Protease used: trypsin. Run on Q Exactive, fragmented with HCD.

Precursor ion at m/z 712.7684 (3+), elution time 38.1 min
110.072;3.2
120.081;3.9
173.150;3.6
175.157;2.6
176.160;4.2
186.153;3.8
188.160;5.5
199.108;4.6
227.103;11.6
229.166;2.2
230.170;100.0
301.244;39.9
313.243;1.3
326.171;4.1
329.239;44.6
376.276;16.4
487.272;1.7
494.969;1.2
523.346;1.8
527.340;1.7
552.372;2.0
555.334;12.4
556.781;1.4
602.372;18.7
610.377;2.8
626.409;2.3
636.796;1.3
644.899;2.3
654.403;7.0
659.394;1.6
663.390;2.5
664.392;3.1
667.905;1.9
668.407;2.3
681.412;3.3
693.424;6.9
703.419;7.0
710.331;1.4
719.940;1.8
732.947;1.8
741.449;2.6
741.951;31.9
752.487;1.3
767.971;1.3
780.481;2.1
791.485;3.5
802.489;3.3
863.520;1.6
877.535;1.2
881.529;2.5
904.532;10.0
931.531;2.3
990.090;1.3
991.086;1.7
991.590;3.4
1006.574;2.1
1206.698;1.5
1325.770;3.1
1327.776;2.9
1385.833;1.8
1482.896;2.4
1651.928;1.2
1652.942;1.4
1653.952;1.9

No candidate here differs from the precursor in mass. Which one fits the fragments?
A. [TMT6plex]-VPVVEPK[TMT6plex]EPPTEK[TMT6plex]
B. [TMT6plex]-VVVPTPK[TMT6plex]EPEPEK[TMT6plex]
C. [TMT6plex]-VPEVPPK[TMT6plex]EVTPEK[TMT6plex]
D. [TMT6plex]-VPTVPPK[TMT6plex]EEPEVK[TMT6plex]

The answer is [TMT6plex]-VPEVPPK[TMT6plex]EVTPEK[TMT6plex], option C. Matched b and y fragment ions: 4 for A, 5 for B, 17 for C and 5 for D.

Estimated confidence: 99%
Fragment ions:
y1 376.276
y3 602.372
y4 703.419
y5 802.489
y6 931.531
y7 2+ 644.899
y8 1385.833
y8 2+ 693.424
y9 1482.896
y9 2+ 741.951
y10 2+ 791.485
y12 2+ 904.532
b1 329.239
b3 555.334
b4 654.403
b8 2+ 667.905
b10 2+ 767.971
y9-H2O 2+ 732.947
b8-NH3 2+ 659.394
a1 301.244
a3 527.340
a4 626.409
TP internal 199.108
PE internal 227.103
PEV internal 326.171
PPK[TMT6plex] internal 552.372
PPK[TMT6plex]E internal 681.412
PPK[TMT6plex]EV internal 780.481
PEVPPK[TMT6plex] internal 877.535
PPK[TMT6plex]EVT internal 881.529
tag ion 230.170
b8 2+ isotope 668.407